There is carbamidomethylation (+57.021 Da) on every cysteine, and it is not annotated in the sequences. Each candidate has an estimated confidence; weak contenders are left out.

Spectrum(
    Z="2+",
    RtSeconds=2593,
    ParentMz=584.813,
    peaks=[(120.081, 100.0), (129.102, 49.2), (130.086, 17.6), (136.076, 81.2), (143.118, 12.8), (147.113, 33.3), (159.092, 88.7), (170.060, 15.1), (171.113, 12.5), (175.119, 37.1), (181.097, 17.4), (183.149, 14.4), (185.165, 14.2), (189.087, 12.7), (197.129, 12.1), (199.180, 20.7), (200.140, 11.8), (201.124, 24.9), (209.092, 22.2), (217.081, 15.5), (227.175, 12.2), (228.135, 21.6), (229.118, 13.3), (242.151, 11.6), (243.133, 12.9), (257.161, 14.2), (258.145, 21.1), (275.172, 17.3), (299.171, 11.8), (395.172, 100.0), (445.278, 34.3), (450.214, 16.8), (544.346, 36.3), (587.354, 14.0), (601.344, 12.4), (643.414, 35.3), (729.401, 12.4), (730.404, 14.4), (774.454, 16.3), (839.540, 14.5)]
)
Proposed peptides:
  (pyro)-QPWMVVGLQK | near certain, 99%
Modified residues: cyclisation to pyroglutamate on the N-terminus; Theoretical neutral mass: 1167.6111 Da; Share of listed intensity explained: 52%; Cleavages seen: 7 of 9; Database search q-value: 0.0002; Order not shown by the fragments: Q1-P2, G7-L8
Peak assignments: y(1)-H2O at 129.102; y(1)-NH3 at 130.086; int(GL-CO) at 143.118; y(1) at 147.113; W immonium at 159.092; int(GL) at 171.113; a(2) at 181.097; b(2) at 209.092; int(LQ) at 242.151; y(2)-H2O at 257.161; y(2)-NH3 at 258.145; y(2) at 275.172; int(GLQ) at 299.171; b(3) at 395.172; y(4) at 445.278; y(5) at 544.346; y(6) at 643.414; y(7) at 774.454

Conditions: Digestion: trypsin. Fragmentation was carried out by HCD, with Q Exactive HF as the instrument.